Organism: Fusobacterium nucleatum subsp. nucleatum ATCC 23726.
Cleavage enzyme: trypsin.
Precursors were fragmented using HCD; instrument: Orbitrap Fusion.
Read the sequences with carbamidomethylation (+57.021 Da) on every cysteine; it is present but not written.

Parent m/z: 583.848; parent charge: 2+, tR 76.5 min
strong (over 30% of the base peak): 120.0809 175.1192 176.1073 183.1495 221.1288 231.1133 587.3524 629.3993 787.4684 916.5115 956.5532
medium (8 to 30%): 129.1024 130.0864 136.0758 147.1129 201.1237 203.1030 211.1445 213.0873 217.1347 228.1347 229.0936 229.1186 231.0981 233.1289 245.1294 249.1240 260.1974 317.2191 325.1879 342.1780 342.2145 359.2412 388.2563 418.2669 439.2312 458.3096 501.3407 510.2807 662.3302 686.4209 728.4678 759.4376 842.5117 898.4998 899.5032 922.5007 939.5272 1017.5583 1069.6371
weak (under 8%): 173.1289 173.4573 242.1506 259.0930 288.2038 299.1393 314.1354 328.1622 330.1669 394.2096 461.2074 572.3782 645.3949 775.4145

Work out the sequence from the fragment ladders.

The precursor is at m/z 583.848, its charge is 2+, and its neutral mass is 1165.681 Da.

y-ion series, C-terminus onward, starting at 19.018 (water plus a proton):
y1 147.1129: +128.0951 = K
y2 260.1974: +113.0845 = L/I
y3 317.2191: +57.0217 = G
y4 388.2563: +71.0372 = A
y5 501.3407: +113.0844 = L/I
y6 572.3782: +71.0375 = A
y7 629.3993: +57.0211 = G
y8 728.4678: +99.0685 = V
y9 842.5117: +114.0439 = N
y10 956.5532: +114.0415 = N
y11 1069.6371: +113.0839 = L/I
Mass difference, last y ion to MH+: 97.05 = P

Reading from the N-terminal end, the b series starts at a proton (1.007):
b2 211.1445: +210.1372 = maybe L/I + P; order not shown
b3 325.1879: +114.0434 = N
b4 439.2312: +114.0433 = N

Peptide: PINNVGALAGLK | calculated mass: 1165.682 Da. The mass differences alone cannot distinguish L from I.

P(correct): 0.99
Identified fragments:
129.1024,y1-18
130.0864,y1-17
147.1129,y1
183.1495,a2
211.1445,b2
228.1347,int(VGA)
242.1506,int(GAL)
260.1974,y2
317.2191,y3
325.1879,b3
328.1622,int(NNV)
342.1780,int(INN)
388.2563,y4
439.2312,b4
501.3407,y5
572.3782,y6
629.3993,y7
728.4678,y8
842.5117,y9
939.5272,y10-17
956.5532,y10
1069.6371,y11